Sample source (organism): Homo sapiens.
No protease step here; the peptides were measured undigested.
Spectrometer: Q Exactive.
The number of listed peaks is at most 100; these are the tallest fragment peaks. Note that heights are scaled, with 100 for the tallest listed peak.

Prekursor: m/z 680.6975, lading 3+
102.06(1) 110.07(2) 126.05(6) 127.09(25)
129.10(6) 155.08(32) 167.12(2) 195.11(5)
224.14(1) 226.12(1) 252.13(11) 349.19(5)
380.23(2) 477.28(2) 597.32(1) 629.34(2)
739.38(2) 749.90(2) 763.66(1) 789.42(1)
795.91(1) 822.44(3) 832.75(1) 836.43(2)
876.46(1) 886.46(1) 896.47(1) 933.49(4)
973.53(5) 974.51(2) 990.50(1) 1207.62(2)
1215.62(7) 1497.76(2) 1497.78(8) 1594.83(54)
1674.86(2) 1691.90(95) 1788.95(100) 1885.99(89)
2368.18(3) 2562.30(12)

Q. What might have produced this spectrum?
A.
* GPPPPPPGKPQGPPPQGGRPQ: very strong

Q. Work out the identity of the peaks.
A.
mz,ion
1788.95,y18
1691.90,y17
1885.99,y19
1594.83,y16
155.08,b2
127.09,a2
252.13,b3
1497.78,y15
1215.62,y12
349.19,b4
195.11,internal PP
933.49,y9
380.23,internal PPGK
1674.86,y17-NH3
739.38,y7
167.12,internal PP-CO
629.34,y19^3+
836.43,y8
477.28,internal PPPGK
886.46,y18-NH3^2+
990.50,y10
226.12,y2-H2O
789.42,y16-NH3^2+
224.14,a3